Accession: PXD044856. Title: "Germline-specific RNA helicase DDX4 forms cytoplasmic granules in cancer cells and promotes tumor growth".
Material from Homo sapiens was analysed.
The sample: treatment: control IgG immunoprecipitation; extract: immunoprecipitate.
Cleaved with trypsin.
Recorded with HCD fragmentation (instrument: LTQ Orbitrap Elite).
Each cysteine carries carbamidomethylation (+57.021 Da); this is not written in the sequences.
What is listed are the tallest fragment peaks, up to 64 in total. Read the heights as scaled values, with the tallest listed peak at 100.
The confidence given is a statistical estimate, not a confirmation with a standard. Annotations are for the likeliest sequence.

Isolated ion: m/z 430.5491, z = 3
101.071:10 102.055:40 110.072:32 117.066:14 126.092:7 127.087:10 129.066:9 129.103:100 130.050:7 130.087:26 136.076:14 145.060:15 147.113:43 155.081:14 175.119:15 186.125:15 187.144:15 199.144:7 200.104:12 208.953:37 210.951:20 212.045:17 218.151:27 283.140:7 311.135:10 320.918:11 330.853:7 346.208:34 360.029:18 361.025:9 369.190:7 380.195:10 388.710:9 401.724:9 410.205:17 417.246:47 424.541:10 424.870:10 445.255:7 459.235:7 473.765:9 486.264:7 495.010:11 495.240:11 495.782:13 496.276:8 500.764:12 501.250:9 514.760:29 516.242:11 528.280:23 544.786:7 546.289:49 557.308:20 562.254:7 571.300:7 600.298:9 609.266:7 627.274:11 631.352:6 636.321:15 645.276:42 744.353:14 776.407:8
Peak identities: 129.103 = y1-H2O, 546.289 = y6, 417.246 = y5, 147.113 = y1, 102.055 = immonium E, 346.208 = y4, 218.151 = y2, 130.087 = y1-NH3, 528.280 = y6-H2O, 145.060 = b2, 744.353 = b8, 117.066 = a2, 200.104 = AGA internal, 627.274 = b7-H2O, 516.242 = b6, 424.870 = precursor-NH3+++, 544.786 = y11++, 369.190 = b5-H2O
Peptide call: GSGKGEEVEAGAAK
Posterior probability: 0.99
Molecular formula: C52H88N16O22; Precursor error: -0.3 ppm; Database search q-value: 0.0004; Protein: Inositol 1,4,5-trisphosphate-gated calcium channel ITPR3 (ITPR3, Q14573); Location: 1132-1145; Species: Homo sapiens; Order not shown by the fragments: G1-S2, K4-E6, E7-V8, G11-A12